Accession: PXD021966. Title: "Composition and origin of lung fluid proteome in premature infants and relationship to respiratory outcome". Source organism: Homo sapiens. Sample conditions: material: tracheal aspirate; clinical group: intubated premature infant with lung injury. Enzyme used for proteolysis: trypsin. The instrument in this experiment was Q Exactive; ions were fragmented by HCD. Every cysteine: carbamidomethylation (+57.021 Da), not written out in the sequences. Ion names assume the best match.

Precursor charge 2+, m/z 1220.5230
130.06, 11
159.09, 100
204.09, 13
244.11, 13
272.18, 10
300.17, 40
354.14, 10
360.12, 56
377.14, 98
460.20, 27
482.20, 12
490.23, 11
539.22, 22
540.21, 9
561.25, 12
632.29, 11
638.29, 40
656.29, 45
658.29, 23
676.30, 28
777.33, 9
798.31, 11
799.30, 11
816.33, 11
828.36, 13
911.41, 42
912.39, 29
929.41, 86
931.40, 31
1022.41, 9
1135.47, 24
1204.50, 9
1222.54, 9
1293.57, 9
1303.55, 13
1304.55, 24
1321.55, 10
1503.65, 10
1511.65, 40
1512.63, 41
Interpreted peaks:
377.14: y3+
490.23: y4+
676.30: y5+
656.29: b7+
816.33: b8+
929.41: b9+
1303.55: b12+
1503.65: b14+
658.29: y5-H2O+
354.14: b4-H2O+
482.20: b5-H2O+
539.22: b6-H2O+
540.21: b6-NH3+
638.29: b7-H2O+
798.31: b8-H2O+
799.30: b8-NH3+
911.41: b9-H2O+
912.39: b9-NH3+
244.11: int(WG)
272.18: int(WL-CO)
300.17: int(WL)
460.20: int(CWL)
561.25: int(TCWL)
159.09: imm(W)
Best candidate: EQGGQGVCLPNYEATCWLWGD
Probability: 90%
Modifications: only the fixed ones; Precursor mass error: +2.2 ppm; Share of listed intensity explained: 69%; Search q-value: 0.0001; Protein's organism: Homo sapiens; Observed mass: 2439.031 Da; Peptide ends: one end was not made by the enzyme